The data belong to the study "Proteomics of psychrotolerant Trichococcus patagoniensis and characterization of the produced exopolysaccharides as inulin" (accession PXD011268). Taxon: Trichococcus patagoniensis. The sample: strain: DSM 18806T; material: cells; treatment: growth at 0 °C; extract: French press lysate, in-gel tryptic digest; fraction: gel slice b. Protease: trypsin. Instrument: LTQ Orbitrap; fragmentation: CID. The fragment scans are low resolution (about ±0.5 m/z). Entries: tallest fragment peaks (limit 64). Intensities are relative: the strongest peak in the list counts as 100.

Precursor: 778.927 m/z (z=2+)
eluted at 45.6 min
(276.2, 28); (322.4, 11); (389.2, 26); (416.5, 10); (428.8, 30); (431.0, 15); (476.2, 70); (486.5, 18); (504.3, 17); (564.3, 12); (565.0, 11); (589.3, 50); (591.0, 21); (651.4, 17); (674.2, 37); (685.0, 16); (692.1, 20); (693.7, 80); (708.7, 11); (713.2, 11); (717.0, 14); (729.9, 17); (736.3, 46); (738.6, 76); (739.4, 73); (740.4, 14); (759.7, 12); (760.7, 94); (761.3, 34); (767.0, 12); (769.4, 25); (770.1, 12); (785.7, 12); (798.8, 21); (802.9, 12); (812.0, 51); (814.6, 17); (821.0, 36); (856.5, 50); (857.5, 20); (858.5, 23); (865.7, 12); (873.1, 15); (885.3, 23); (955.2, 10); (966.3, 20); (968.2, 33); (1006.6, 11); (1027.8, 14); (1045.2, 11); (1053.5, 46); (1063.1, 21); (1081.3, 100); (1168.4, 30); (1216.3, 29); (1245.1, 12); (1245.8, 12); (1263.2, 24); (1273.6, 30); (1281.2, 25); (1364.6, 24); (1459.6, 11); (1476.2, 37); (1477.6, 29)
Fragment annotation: y(2) +TR 276.2 | y(3) +I 389.2 | y(4) +S 476.2 | y(5) +L 589.3 | y(6) +F 736.3 | y(8) +TE 966.3 | y(9) +S 1053.5 | y(10) +Y 1216.3 | y(11) +G 1273.6 | y(12)++ +I 693.7 | b(5) 504.3 | b(6) +S 591.0 | b(7) +T 692.1 | b(8) +E 821.0 | b(9) +F 968.2 | b(10) +L 1081.3 | b(11) +S 1168.4 | b(7)-H2O 674.2 | b(13)-H2O 1364.6
Call: GLIGYSTEFLSITR
Certainty: confident
Other contenders: -
Molecular formula: C71H113N17O22
Calculated mass: 1555.8246 Da
Explained intensity: 42%
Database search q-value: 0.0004
From protein: Large ribosomal subunit assembly factor BipA (bipA, A0A2T5IRC9)
Protein positions: 451-464
Measured neutral mass: 1555.839 Da
Order not fixed by the main ion series: G1-L2, T13-R14